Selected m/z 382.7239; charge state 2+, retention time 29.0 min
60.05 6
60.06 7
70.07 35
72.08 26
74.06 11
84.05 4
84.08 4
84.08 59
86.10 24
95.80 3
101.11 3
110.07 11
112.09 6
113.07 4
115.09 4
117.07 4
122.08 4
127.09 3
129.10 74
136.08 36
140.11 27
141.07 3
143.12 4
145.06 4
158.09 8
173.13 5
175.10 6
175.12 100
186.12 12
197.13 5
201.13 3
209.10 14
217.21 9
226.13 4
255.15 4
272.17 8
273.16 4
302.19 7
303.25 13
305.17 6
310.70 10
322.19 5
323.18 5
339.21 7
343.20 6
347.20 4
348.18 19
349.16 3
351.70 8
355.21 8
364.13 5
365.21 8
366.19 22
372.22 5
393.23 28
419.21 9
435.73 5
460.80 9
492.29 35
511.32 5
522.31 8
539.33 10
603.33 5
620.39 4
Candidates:
  SGKVAFR (99%)
PTMs: none
Calculated mass: 763.4341 Da
Precursor error: -1.1 ppm
Explained intensity: 40%
Backbone bonds with an ion: 6 of 6
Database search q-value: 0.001
From protein: Fascin (FSCN1, Q16658)
Residues: 218-224
Measured neutral mass: 763.433 Da
Stretches of unproven order: none
Ions assigned: a1 at 60.05 | imm V at 72.08 | imm K-17 at 84.08 | imm K at 101.11 | imm R-17 at 112.09 | a2 at 117.07 | b2 at 145.06 | y1-17 at 158.09 | y1 at 175.12 | b3-18 at 255.15 | b3 at 273.16 | y5-17^2 at 302.19 | y5^2 at 310.70 | y2 at 322.19 | y6^2 at 339.21 | b4 at 372.22 | y3 at 393.23 | y4 at 492.29 | y5 at 620.39

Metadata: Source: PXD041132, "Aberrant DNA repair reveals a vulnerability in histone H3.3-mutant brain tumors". The sample was obtained from Homo sapiens. Recorded for this sample: strain: U2OS; material: cells (histone gel bands from total extract). Digestion protease: trypsin. Setup: Q Exactive HF, HCD.